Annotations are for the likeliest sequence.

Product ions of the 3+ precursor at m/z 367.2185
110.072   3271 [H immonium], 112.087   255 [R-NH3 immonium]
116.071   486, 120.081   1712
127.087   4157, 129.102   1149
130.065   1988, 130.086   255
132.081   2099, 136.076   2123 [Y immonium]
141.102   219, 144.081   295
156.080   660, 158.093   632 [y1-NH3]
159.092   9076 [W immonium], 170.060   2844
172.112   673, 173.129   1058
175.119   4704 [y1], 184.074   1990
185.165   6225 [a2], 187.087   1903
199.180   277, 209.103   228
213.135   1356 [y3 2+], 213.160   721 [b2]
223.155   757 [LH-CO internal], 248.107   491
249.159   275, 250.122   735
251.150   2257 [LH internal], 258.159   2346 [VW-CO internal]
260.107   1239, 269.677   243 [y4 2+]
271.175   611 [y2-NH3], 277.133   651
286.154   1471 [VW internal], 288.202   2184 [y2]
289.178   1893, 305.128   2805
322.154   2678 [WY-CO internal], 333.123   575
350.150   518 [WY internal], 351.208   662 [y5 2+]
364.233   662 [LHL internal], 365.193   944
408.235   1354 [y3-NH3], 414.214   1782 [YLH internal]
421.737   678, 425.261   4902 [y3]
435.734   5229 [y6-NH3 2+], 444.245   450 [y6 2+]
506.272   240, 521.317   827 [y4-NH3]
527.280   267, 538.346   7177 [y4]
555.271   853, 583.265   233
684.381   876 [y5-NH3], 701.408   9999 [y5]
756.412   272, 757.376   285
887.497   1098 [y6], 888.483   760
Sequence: IVWYLHLR [high, 99%]
Mods: none; Calculated monoisotopic mass: 1098.6338 Da; Precursor mass error: -0.1 ppm; Explained intensity: 68%; Bonds covered: 6 of 7; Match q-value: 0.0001; Source protein: Uncharacterized protein (NCU01347, Q1K7T1); Neutral mass: 1098.634 Da; Order not shown by the fragments: I1-V2

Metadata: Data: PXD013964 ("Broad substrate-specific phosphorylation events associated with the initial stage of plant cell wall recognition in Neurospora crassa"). The sample comes from Neurospora crassa. Sample conditions: strain: FGSC 2489; genotype: wild type; medium: Vogel's salts, pre-grown on 2% sucrose; treatment: glucomannodextrins; dose: 2 mM; time: 2 minute. The protease here was trypsin. The experiment used Q Exactive as its mass spectrometer.